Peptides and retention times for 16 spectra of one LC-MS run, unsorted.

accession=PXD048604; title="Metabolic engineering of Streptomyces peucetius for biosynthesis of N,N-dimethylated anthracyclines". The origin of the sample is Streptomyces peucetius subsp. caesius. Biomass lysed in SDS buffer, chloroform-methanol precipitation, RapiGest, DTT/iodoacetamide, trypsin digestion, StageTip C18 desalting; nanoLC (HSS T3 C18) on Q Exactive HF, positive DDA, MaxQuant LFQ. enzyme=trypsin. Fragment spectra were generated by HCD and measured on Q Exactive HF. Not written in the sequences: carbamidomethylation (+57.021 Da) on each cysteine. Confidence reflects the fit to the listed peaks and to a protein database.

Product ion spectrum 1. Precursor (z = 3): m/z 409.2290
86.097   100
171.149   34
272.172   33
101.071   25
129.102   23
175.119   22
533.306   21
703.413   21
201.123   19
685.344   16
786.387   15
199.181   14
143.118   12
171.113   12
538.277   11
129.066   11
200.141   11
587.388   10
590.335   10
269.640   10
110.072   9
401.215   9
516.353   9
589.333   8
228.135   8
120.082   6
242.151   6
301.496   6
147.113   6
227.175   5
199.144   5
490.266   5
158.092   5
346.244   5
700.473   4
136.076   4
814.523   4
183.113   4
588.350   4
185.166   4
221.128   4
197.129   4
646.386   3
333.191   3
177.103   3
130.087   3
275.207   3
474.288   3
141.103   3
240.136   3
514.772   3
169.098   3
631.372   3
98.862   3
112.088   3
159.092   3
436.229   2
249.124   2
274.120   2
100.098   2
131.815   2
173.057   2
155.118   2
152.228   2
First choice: VVAGLTFHEPR
Confidence: 0.99
Ion assignments:
L/I immonium	86.097
a2+	171.149
y2+	272.172
y1+	175.119
y5+	685.344
y6+	786.387
int VA-CO	143.118
int VA	171.113
y4+	538.277
y4++	269.640
H immonium	110.072
y3+	401.215
int VAG	228.135
F immonium	120.082
int AGL	242.151
b2+	199.144
y1-NH3+	158.092
int TF-CO	221.128
R-NH3 immonium	112.088
int TF	249.124
Probably co-isolated: GAGDLNLAGIAKK [z=3] - b2+ 129.066, y1+ 147.113, y2+ 275.207, y3+ 346.244, y5+ 516.353, y6+ 587.388, y7+ 700.473
Eluted at 35.8 min

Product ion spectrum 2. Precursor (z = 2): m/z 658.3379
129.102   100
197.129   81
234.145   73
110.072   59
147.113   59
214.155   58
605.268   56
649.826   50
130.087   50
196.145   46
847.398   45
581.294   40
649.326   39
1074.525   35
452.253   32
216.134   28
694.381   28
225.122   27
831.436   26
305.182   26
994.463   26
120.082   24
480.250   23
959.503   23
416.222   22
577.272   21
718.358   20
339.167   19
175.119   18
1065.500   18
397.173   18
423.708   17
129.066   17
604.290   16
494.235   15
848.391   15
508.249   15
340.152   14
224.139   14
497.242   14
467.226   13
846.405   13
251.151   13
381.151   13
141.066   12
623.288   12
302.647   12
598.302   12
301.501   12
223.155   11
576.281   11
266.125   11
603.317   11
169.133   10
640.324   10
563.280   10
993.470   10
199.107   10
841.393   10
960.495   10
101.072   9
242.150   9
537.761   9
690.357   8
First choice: QLDGAHIEFASK
Confidence: 0.99
Ion assignments:
y1-H2O+	129.102
y2+	234.145
H immonium	110.072
y1+	147.113
a2+	214.155
b6-NH3+	605.268
precursor-NH3++	649.826
y1-NH3+	130.087
b8-NH3+	847.398
y5+	581.294
precursor-H2O++	649.326
y10+	1074.525
y4+	452.253
y2-H2O+	216.134
y6+	694.381
b2-NH3+	225.122
y7+	831.436
y3+	305.182
b9-NH3+	994.463
F immonium	120.082
y9++	480.250
y9+	959.503
y7++	416.222
b7-NH3+	718.358
b3-H2O+	339.167
b10-NH3+	1065.500
b4-NH3+	397.173
b8-H2O++	423.708
int GA	129.066
b6-H2O+	604.290
b3-NH3+	340.152
b2-H2O+	224.139
b9-H2O++	497.242
b5-H2O+	467.226
b8-H2O+	846.405
int HI	251.151
int DGAH	381.151
b6-H2O++	302.647
int HI-CO	223.155
b11-H2O++	576.281
int GAH	266.125
y5-H2O+	563.280
b9-H2O+	993.470
a1+	101.072
b2+	242.150
y10++	537.761
Eluted at 33.4 min

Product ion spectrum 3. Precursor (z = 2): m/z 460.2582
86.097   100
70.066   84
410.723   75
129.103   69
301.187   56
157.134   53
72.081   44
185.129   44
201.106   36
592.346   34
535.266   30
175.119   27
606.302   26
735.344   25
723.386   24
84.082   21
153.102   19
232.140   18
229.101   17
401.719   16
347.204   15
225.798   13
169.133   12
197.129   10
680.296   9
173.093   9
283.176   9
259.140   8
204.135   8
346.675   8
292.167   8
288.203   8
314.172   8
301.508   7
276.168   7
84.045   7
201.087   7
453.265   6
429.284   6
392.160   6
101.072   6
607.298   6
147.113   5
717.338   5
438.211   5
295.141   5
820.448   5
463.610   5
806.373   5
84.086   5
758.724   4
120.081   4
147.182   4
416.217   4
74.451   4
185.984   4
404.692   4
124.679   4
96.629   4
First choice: VPMYKPGK
Confidence: 0.99
Ion assignments:
P immonium	70.066
y7++	410.723
y1-H2O+	129.103
y3+	301.187
V immonium	72.081
y5+	592.346
y6+	723.386
K-NH3 immonium	84.082
a2+	169.133
b2+	197.129
y3-H2O+	283.176
y2+	204.135
y4+	429.284
y1+	147.113
y7+	820.448
Probably co-isolated: LAEAGMATR [z=2] - y1+ 175.119, b2+ 185.129, y2+ 276.168, b3+ 314.172, y3+ 347.204, y5+ 535.266, y6+ 606.302, y7+ 735.344
Eluted at 22.3 min

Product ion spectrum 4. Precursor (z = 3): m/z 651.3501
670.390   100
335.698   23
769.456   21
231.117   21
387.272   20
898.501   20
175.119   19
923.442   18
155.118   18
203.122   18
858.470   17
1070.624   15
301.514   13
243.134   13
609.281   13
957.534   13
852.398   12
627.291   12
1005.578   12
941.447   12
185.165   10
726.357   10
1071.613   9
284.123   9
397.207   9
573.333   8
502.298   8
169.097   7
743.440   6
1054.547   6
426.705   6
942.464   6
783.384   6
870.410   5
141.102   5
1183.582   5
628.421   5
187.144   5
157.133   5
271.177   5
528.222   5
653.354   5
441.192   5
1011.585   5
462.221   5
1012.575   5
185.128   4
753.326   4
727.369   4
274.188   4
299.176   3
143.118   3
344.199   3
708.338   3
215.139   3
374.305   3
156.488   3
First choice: MTHASVVGSALEVPADLVR
Confidence: 0.99
Ion assignments:
y6+	670.390
y6++	335.698
y7+	769.456
y3+	387.272
y8+	898.501
y1+	175.119
b10-H2O+	923.442
int LE	243.134
b6-H2O+	609.281
b9-H2O+	852.398
b6+	627.291
b10+	941.447
b7+	726.357
int PAD	284.123
int EVPA	397.207
y5+	573.333
y4+	502.298
int PA	169.097
b11+	1054.547
b9-H2O++	426.705
b8+	783.384
b9+	870.410
int PA-CO	141.102
b12+	1183.582
int AL-CO	157.133
b5+	528.222
b4+	441.192
y9+	1011.585
b10-H2O++	462.221
int AL	185.128
y2+	274.188
int LE-CO	215.139
Eluted at 53.4 min

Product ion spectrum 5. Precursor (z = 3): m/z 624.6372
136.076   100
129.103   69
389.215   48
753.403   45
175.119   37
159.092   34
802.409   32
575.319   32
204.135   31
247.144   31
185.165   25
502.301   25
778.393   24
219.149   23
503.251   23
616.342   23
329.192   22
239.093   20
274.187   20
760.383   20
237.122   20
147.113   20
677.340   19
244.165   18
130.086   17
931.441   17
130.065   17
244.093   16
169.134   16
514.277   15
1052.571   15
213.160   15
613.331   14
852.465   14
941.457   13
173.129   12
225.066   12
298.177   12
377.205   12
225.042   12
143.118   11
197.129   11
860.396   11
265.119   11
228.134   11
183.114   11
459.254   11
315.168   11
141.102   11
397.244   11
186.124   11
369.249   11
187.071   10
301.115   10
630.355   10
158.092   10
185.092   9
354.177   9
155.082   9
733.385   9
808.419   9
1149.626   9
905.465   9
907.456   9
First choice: KAGAWYTYEGDQLGQGK
Confidence: 0.99
Ion assignments:
Y immonium	136.076
y1-H2O+	129.103
y4+	389.215
W immonium	159.092
y8+	802.409
y2+	204.135
y5+	502.301
b7+	778.393
b7-H2O+	760.383
y1+	147.113
b6+	677.340
y1-NH3+	130.086
y9+	931.441
b5+	514.277
y6-NH3+	613.331
b8+	941.457
b2-NH3+	183.114
y3-NH3+	315.168
y2-H2O+	186.124
int GDQ	301.115
y6+	630.355
Eluted at 37.8 min

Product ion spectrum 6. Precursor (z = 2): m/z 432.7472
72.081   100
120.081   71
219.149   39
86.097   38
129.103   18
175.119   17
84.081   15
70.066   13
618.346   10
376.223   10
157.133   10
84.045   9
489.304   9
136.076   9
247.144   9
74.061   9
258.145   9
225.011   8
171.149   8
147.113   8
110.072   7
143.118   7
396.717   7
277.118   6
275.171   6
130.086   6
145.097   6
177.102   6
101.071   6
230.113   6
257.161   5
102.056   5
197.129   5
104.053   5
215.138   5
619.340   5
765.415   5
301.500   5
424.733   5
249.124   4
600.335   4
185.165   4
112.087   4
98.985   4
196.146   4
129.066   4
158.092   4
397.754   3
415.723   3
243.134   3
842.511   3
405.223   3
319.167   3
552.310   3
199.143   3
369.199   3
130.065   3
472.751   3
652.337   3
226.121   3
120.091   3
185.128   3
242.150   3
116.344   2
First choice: VFELTQK
Confidence: 0.99
Ion assignments:
V immonium	72.081
F immonium	120.081
a2+	219.149
L/I immonium	86.097
y1-H2O+	129.103
K-NH3 immonium	84.081
y5+	618.346
y3+	376.223
E-H2O immonium	84.045
y4+	489.304
b2+	247.144
T immonium	74.061
y2-NH3+	258.145
y1+	147.113
int FE	277.118
y2+	275.171
y1-NH3+	130.086
Q immonium	101.071
int TQ	230.113
y2-H2O+	257.161
E immonium	102.056
int LT-H2O	197.129
int LT	215.138
y6+	765.415
int FE-CO	249.124
y5-H2O+	600.335
int EL	243.134
Eluted at 32.5 min

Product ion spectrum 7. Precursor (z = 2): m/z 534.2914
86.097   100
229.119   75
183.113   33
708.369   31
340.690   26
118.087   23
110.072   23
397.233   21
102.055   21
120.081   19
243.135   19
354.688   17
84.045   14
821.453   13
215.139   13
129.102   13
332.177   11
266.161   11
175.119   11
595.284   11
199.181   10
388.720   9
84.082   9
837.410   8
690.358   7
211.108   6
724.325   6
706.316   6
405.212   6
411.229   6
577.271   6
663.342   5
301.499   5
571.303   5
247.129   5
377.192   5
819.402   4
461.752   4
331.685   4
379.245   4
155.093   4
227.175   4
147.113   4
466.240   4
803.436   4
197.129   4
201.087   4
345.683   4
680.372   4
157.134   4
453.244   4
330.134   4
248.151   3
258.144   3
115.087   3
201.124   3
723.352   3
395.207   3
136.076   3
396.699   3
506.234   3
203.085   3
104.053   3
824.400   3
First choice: HKEAELLEV
Confidence: 0.99
Ion assignments:
L/I immonium	86.097
y2-H2O+	229.119
b6+	708.369
y1+	118.087
H immonium	110.072
E immonium	102.055
int EL	243.135
b6++	354.688
E-H2O immonium	84.045
b7+	821.453
int EL-CO	215.139
b2+	266.161
b5+	595.284
int LL-CO	199.181
K-NH3 immonium	84.082
b6-H2O+	690.358
b7++	411.229
b5-H2O+	577.271
y2+	247.129
b3-H2O+	377.192
int LL	227.175
b4+	466.240
b7-H2O+	803.436
int EA	201.087
b6-H2O++	345.683
a6+	680.372
b2-H2O+	248.151
int KE	258.144
b3+	395.207
Eluted at 36.0 min

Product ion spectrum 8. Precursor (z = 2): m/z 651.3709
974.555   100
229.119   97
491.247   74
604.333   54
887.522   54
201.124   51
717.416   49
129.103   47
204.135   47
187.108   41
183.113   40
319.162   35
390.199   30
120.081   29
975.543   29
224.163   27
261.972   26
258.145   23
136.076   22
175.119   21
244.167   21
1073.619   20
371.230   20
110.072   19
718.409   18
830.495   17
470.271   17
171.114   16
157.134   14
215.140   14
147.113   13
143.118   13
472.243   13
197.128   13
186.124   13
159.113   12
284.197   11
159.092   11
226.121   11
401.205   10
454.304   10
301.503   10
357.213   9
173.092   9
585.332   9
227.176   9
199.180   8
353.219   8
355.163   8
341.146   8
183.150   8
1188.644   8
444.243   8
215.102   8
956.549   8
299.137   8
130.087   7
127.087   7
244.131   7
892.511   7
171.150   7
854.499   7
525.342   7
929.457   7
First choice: LDVSGLLLTADGK
Confidence: 0.99
Ion assignments:
y10+	974.555
b2+	229.119
y5+	491.247
y6+	604.333
y9+	887.522
a2+	201.124
y7+	717.416
y1-H2O+	129.103
y2+	204.135
y2-NH3+	187.108
y3+	319.162
y4+	390.199
int SGL	258.145
y11+	1073.619
int SGLL	371.230
y8+	830.495
int GL	171.114
int LT	215.140
y1+	147.113
int GL-CO	143.118
b5+	472.243
int LT-H2O	197.128
y2-H2O+	186.124
int GLL	284.197
int VSG-H2O	226.121
int LTAD	401.205
int VSGL	357.213
int TA	173.092
b6+	585.332
int LL	227.176
int LL-CO	199.180
y12+	1188.644
a5+	444.243
int DV	215.102
y10-H2O+	956.549
y1-NH3+	130.087
int VSG	244.131
Eluted at 57.3 min

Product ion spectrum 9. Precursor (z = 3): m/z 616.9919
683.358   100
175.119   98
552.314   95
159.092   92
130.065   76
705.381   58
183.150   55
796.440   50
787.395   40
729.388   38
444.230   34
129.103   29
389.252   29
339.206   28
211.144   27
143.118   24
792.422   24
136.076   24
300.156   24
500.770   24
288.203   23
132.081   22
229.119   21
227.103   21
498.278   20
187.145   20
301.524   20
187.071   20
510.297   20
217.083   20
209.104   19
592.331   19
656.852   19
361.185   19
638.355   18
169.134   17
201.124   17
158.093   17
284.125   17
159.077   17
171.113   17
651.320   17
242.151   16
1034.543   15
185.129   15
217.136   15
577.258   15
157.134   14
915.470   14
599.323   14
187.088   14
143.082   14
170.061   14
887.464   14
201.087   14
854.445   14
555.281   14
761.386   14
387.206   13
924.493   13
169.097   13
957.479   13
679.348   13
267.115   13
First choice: IGEPIQTDAQLMYTLR
Confidence: 0.99
Ion assignments:
y5+	683.358
y1+	175.119
y4+	552.314
y6+	796.440
int AQLM	444.230
y3+	389.252
int PIQ	339.206
a2+	143.118
Y immonium	136.076
b3+	300.156
y2+	288.203
y8++	498.278
b5+	510.297
b6+	638.355
y1-NH3+	158.093
int GEP	284.125
b2+	171.113
int PIQTD	555.281
y7+	924.493
Eluted at 55.5 min

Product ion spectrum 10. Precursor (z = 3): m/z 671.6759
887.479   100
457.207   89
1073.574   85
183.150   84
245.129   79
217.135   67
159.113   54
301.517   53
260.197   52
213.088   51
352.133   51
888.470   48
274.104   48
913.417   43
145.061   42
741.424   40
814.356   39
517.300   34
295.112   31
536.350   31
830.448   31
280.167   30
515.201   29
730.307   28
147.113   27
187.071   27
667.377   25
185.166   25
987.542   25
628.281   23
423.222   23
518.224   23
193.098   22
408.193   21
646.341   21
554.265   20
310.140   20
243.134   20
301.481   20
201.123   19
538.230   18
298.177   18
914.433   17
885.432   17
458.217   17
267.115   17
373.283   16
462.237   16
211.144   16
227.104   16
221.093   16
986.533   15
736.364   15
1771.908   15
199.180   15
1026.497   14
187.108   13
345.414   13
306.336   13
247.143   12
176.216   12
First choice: SGEPFPDPISVGYMYILK
Confidence: 0.99
Ion assignments:
y7+	887.479
int PFPD	457.207
y9+	1073.574
y2+	260.197
int GYM	352.133
b3+	274.104
b2+	145.061
y4+	536.350
y6+	830.448
int PIS-H2O	280.167
int GYMY	515.201
b7+	730.307
y1+	147.113
y5+	667.377
int PDPI	423.222
b5+	518.224
int MYI	408.193
int PFPDP	554.265
int PDP	310.140
int PIS	298.177
y3+	373.283
y8+	986.533
Eluted at 66.6 min

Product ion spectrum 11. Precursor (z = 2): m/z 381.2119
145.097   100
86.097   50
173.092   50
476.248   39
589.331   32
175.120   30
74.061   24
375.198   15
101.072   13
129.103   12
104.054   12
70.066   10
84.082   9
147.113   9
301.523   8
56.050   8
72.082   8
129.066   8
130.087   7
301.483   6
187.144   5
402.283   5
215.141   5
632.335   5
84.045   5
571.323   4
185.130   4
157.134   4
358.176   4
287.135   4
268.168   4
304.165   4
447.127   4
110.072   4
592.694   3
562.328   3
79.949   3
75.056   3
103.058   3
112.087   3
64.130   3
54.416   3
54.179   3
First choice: TALTAER
Confidence: 0.99
Ion assignments:
a2+	145.097
L/I immonium	86.097
b2+	173.092
y4+	476.248
y5+	589.331
y1+	175.120
a1+	74.061
y3+	375.198
int LT-CO	187.144
int LT	215.141
E-H2O immonium	84.045
y5-H2O+	571.323
int AL	185.130
int AL-CO	157.134
y3-NH3+	358.176
y2-NH3+	287.135
b3-H2O+	268.168
y2+	304.165
R-NH3 immonium	112.087
Eluted at 19.4 min

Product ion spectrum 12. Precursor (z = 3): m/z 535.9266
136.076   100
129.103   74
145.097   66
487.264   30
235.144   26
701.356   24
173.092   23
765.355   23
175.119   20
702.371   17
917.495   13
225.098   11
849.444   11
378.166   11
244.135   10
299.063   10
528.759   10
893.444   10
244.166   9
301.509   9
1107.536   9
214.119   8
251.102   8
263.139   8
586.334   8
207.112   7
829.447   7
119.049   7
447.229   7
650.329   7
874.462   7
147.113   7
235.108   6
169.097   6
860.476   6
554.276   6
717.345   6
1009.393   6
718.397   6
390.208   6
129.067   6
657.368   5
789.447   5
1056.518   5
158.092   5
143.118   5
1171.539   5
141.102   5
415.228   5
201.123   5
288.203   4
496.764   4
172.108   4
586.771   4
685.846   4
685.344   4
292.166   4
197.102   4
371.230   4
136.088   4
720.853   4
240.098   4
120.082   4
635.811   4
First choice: TAYVDYKDTNM(+15.99)LR
Confidence: 0.99
Ion assignments:
Y immonium	136.076
a2+	145.097
y6-CH4SO+	701.356
b2+	173.092
y6+	765.355
y1+	175.119
int YVD	378.166
y8++	528.759
y7+	893.444
y9-CH4SO+	1107.536
y5-CH4SO+	586.334
y7-CH4SO+	829.447
y7++	447.229
y5+	650.329
y11++	717.345
y8+	1056.518
y1-NH3+	158.092
b10+	1171.539
y7-CH4SO++	415.228
y2+	288.203
y8-CH4SO++	496.764
y11-CH4SO++ isotope	685.846
y11-CH4SO++	685.344
y10++	635.811
Eluted at 29.8 min

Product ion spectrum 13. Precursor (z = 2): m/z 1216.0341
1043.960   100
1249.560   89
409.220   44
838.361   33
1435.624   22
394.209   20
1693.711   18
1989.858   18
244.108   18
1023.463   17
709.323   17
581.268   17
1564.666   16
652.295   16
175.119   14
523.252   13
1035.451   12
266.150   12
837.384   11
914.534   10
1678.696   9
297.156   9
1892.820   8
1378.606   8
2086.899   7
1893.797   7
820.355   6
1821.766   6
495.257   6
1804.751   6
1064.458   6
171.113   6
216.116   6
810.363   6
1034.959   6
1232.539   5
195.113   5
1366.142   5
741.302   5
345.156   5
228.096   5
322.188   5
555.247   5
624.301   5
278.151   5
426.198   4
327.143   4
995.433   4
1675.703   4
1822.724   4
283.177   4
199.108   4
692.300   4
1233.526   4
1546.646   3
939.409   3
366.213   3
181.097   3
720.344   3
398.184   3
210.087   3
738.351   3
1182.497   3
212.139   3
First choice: GWTPPAQEEGEPEWQQGDSFR
Confidence: 0.99
Ion assignments:
y18++	1043.960
y10+	1249.560
y3+	409.220
y14-H2O++	838.361
y12+	1435.624
int PPAQ	394.209
y14+	1693.711
y17+	1989.858
b2+	244.108
y8+	1023.463
y6+	709.323
y5+	581.268
y13+	1564.666
int PPAQEE	652.295
y1+	175.119
int PPAQE	523.252
b10-H2O+	1035.451
int PPA	266.150
y7+	837.384
int PAQ	297.156
y16+	1892.820
y11+	1378.606
y18+	2086.899
y7-NH3+	820.355
y15+	1821.766
y15-NH3+	1804.751
int TP-CO	171.113
a2+	216.116
y18-H2O++	1034.959
y10-NH3+	1232.539
int PP	195.113
b3+	345.156
y2+	322.188
int PAQE	426.198
b3-H2O+	327.143
y17++	995.433
y14-H2O+	1675.703
int TP	199.108
y6-NH3+	692.300
y13-H2O+	1546.646
int TP-H2O	181.097
b7-H2O+	720.344
b7+	738.351
b11+	1182.497
Eluted at 45.9 min

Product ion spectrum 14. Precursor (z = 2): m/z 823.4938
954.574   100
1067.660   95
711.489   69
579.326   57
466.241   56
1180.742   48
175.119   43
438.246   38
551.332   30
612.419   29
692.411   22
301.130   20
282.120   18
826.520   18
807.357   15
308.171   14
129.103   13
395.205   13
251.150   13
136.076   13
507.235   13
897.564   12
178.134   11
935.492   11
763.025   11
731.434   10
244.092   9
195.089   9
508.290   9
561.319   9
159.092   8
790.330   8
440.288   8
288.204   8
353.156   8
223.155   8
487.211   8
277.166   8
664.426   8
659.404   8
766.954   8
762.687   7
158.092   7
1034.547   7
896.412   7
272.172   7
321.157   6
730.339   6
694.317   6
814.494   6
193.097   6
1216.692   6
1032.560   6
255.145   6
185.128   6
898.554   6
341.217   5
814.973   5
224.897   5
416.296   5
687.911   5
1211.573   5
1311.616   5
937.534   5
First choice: IASGHLLGADVPVKLR
Confidence: 0.99
Ion assignments:
y9+	954.574
y10+	1067.660
y6+	711.489
b6+	579.326
b5+	466.241
y11+	1180.742
y1+	175.119
a5+	438.246
a6+	551.332
y5+	612.419
b7+	692.411
int SGH	282.120
y7+	826.520
int GHL	308.171
int SGHL	395.205
int HL	251.150
y8+	897.564
b10+	935.492
y14++	731.434
int GAD	244.092
int GH	195.089
b6-H2O+	561.319
y2+	288.204
int ASGH	353.156
int HL-CO	223.155
y12++	659.404
y15++	766.954
y1-NH3+	158.092
precursor-H2O++	814.494
b2+	185.128
precursor-NH3++	814.973
y3+	416.296
y13++	687.911
Eluted at 41.7 min

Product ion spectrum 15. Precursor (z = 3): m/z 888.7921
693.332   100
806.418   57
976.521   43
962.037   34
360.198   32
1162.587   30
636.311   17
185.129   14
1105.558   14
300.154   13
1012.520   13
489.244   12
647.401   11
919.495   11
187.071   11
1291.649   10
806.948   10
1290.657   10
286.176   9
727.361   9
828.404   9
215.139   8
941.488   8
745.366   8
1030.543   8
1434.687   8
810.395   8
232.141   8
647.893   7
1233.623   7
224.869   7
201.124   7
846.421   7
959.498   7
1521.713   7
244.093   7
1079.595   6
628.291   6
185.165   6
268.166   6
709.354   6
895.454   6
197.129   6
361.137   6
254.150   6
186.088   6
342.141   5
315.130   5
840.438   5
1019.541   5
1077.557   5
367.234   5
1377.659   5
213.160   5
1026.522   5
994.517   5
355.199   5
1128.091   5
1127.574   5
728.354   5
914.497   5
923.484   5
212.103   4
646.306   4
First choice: ALTSGDTVTLALSGSGAGEGLIGFEGAGR
Confidence: 0.99
Ion assignments:
y7+	693.332
y8+	806.418
y10+	976.521
y4+	360.198
y12+	1162.587
y6+	636.311
b2+	185.129
y11+	1105.558
int EGL	300.154
b11-H2O+	1012.520
y5+	489.244
y9+	919.495
int GE	187.071
y14+ isotope	1291.649
y14+	1290.657
b3+	286.176
b8-H2O+	727.361
b9-H2O+	828.404
int LT	215.139
b10-H2O+	941.488
b8+	745.366
b11+	1030.543
y16+	1434.687
y2+	232.141
y13+	1233.623
int TV	201.124
b9+	846.421
b10+	959.498
y17+	1521.713
int GEG	244.093
b7-H2O+	628.291
b3-H2O+	268.166
int LT-H2O	197.129
int TSGD	361.137
int GAG	186.088
int GAGE	315.130
y15+	1377.659
b4-H2O+	355.199
b7+	646.306
Eluted at 62.5 min

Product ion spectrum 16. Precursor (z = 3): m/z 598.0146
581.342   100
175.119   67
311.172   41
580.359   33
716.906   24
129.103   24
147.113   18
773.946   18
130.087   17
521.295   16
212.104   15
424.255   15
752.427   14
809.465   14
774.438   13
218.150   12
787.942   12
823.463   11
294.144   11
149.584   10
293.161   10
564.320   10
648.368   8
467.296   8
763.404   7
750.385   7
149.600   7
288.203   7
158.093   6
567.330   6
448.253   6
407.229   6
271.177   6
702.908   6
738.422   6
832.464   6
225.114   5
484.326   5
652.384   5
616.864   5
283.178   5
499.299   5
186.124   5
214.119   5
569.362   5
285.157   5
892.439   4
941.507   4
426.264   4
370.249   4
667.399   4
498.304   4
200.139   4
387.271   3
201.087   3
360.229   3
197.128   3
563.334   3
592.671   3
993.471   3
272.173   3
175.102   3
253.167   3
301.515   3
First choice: RAGLTPVRPGQVAEAAAK
Confidence: 0.99
Ion assignments:
b14++	716.906
y1-H2O+	129.103
y1+	147.113
y16-H2O++	773.946
y1-NH3+	130.087
b15++	752.427
y17-H2O++	809.465
y16-NH3++	774.438
y2+	218.150
b16++	787.942
b17++	823.463
b11++	567.330
y3-H2O+	271.177
b13++	652.384
b12++	616.864
b5+	499.299
int AAA	214.119
int GQV	285.157
y10+	941.507
b8++	426.264
y2-H2O+	200.139
y4+	360.229
Eluted at 28.9 min